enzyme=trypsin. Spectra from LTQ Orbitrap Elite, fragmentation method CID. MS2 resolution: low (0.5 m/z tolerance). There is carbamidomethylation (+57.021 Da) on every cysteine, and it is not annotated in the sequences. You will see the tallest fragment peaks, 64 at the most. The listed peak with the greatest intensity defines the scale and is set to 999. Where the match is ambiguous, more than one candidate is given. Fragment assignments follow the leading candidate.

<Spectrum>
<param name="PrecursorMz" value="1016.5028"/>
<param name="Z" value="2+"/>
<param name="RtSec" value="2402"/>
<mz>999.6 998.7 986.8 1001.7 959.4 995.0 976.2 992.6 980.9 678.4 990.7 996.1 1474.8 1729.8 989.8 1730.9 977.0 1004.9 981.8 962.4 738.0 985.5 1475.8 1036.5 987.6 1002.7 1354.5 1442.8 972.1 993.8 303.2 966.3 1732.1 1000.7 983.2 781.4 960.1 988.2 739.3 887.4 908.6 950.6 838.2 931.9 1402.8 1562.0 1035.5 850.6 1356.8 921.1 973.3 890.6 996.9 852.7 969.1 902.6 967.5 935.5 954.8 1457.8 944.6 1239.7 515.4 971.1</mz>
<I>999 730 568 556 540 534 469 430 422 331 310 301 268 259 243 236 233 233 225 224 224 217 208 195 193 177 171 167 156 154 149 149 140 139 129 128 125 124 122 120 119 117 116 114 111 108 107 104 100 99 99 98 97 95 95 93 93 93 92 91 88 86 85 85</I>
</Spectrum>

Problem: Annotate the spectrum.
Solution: 959.4 = y16^2, 678.4 = y5, 1474.8 = y12, 1729.8 = b15, 1730.9 = b15 iso1, 738.0 = y12^2, 1475.8 = y12 iso1, 1354.5 = b12, 303.2 = y2, 781.4 = y13^2, 838.2 = y14^2, 1562.0 = y13, 1035.5 = y8, 902.6 = y15^2, 1457.8 = y12-NH3, 1239.7 = b11

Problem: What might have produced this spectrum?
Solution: DLELSPINDKNDFLDQR, probability 99%